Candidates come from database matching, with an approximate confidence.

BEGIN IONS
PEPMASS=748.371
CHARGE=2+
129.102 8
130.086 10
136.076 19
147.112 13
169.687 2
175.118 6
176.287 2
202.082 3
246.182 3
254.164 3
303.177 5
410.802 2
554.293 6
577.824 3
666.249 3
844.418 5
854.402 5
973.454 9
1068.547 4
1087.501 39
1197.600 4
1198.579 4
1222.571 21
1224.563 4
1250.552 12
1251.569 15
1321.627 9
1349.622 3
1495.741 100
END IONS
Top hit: RPQFWEENYVK [0.99]
PTMs: none; Chemical formula: C70H98N18O19; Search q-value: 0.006; Precursor neutral mass: 1494.727 Da; Residues whose order the peaks leave open: R1-P2, Q3-E6
What each peak is: y1-H2O 129.102, y1-NH3 130.086, imm(Y) 136.076, y1 147.112, y2 246.182, b2 254.164, b6 844.418, b7 973.454, b8 1087.501, a9 1222.571, y9-H2O 1224.563, b9 1250.552, y10-H2O 1321.627, b10 1349.622, p 1495.741

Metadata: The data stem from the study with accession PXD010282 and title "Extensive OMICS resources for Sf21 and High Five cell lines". Species in the dataset: Spodoptera frugiperda and Trichoplusia ni. Experimental condition: strain: High Five; material: cells; extract: tryptic peptides, high pH reversed-phase prefractionated; method: MaxQuant Andromeda peak list, HCD FTMS. The digestion used trypsin. Fragment peaks have been charge-reduced to 1+ wherever their charge could be determined.